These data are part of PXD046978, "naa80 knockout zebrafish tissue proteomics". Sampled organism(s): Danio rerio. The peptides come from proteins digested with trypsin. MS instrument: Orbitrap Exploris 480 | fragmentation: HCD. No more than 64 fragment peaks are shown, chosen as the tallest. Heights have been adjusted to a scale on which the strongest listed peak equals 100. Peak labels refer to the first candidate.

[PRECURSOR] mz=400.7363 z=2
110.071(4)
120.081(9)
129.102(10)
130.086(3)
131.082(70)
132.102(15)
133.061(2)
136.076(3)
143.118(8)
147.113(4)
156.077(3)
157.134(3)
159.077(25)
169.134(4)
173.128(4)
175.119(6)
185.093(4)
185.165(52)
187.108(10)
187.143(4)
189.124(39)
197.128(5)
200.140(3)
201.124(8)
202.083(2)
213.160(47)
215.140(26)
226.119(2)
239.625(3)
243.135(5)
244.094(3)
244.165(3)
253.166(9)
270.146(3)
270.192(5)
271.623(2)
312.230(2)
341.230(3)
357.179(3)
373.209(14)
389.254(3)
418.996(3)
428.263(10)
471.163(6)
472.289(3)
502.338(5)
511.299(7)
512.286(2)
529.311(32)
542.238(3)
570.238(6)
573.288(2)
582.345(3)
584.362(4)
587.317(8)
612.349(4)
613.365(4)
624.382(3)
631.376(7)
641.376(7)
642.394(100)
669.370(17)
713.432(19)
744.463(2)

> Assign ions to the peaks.
131.08 is a_2; 132.10 is y_1; 159.08 is b_2; 185.09 is int. PS; 189.12 is y_2; 244.17 is a_3; 270.19 is int. LR; 341.23 is int. ALR; 373.21 is y_4; 428.26 is b_4; 511.30 is y_5-H2O; 512.29 is y_5-NH3; 529.31 is y_5; 612.35 is b_6; 624.38 is y_6-H2O; 641.38 is a_7; 642.39 is y_6; 669.37 is b_7; 713.43 is y_7

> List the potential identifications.
SALRPSGL - 99%

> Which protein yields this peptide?
Serine hydroxymethyltransferase (shmt1, Q7SXN1), residues 391 to 398.

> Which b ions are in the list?
b2, b4, b6 and b7.

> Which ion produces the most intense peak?
m/z 642.394 represents y_6, namely the last 6 residues (LRPSGL), charge 1+.